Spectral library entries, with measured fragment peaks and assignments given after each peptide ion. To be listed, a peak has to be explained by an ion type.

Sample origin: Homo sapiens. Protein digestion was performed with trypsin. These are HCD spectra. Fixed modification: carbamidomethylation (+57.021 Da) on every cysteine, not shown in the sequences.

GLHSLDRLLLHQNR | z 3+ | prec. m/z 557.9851
110.072 [426] imm(H)
143.118 [192] a2
171.113 [56] b2
175.119 [72] y1
225.097 [46] int HS
277.644 [48] y4++
290.161 [163] b3-H2O
308.172 [164] b3
338.182 [53] int LHS
417.217 [66] y3
446.753 [33] b8++
501.283 [720] y12+++
525.320 [108] y8++
538.977 [36] y13+++
551.983 [86] precursor-H2O+++
552.315 [124] precursor-NH3+++
554.280 [116] y4
582.834 [60] y9++
639.376 [186] y10++
667.367 [86] y5
673.889 [32] y11-H2O++
674.383 [107] y11-NH3++
682.892 [1000] y11++
742.914 [45] y12-NH3++
751.420 [275] y12++
893.525 [38] y7
P(correct): 99%